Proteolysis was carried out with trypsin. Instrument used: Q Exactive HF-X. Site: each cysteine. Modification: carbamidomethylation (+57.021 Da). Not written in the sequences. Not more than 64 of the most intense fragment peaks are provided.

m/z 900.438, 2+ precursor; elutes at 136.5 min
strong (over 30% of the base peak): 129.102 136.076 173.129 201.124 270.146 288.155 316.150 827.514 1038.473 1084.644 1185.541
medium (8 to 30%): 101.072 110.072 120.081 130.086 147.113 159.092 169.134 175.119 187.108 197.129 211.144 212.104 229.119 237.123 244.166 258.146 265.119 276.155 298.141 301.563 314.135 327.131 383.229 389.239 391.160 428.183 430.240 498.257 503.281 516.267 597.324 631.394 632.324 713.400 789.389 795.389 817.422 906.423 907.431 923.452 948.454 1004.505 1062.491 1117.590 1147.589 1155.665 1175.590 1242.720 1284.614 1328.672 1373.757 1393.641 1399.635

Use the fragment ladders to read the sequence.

A precursor at m/z 900.438 with charge 2+ means a neutral mass of 1798.861 Da.

y-ion series, C-terminus onward, starting at 19.018 (water plus a proton):
y1 147.113: +128.095 = K
y2 276.155: +129.042 = E
y3 389.239: +113.084 = L/I
y4 503.281: +114.042 = N
y5 632.324: +129.043 = E
y6 795.389: +163.065 = Y
y7 923.452: +128.063 = Q
y8 1038.473: +115.021 = D
y9 1185.541: +147.068 = F
y10 1284.614: +99.073 = V
y11 1399.635: +115.021 = D
From the final y ion to the full peptide (MH+): 400.23 = a gap, left open

For the b series, read from the N-terminus and start from a proton (1.007):
b2 201.124: +200.117 = a gap that may be L/I + S, or T + V (this step gives no order)
b3 288.155: +87.031 = S
b5 516.267: +228.112 = a gap that may be D + L/I, or E + V, or M + P (this step gives no order)

Given the precursor mass, the b ion at 288.155 and the y ion at 1399.635 break bonds that are 113.09 apart: L/I

The steps fix <200.117>SLDVFDQYENLEK, where a mass stands for residues that they leave open. L = Leu or Ile.

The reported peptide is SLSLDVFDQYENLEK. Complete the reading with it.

200.117: SL, 200.116 by calculation
Its calculated mass is 1798.863 Da, and the precursor gives 1798.861.

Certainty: 0.99
Fragment ions: 147.113 -> y1 | 276.155 -> y2 | 389.239 -> y3 | 503.281 -> y4 | 632.324 -> y5 | 795.389 -> y6 | 923.452 -> y7 | 1038.473 -> y8 | 1185.541 -> y9 | 1284.614 -> y10 | 1399.635 -> y11 | 201.124 -> b2 | 288.155 -> b3 | 516.267 -> b5 | 129.102 -> y1-H2O | 130.086 -> y1-NH3 | 258.146 -> y2-H2O | 906.423 -> y7-NH3 | 270.146 -> b3-H2O | 383.229 -> b4-H2O | 498.257 -> b5-H2O | 597.324 -> b6-H2O | 173.129 -> a2 | 229.119 -> int LD | 298.141 -> int SLD-H2O | 316.150 -> int SLD | 391.160 -> int FDQ | 101.072 -> imm(Q) | 120.081 -> imm(F) | 136.076 -> imm(Y)
Likely also present: TYYMSAGTVPVPIVFR, 2+, precursor 900.97. Ions: 175.119 -> y1 | 265.119 -> b2 | 428.183 -> b3 | 631.394 -> y5 | 827.514 -> y7 | 1084.644 -> y10 | 1242.720 -> y12 | 1373.757 -> y13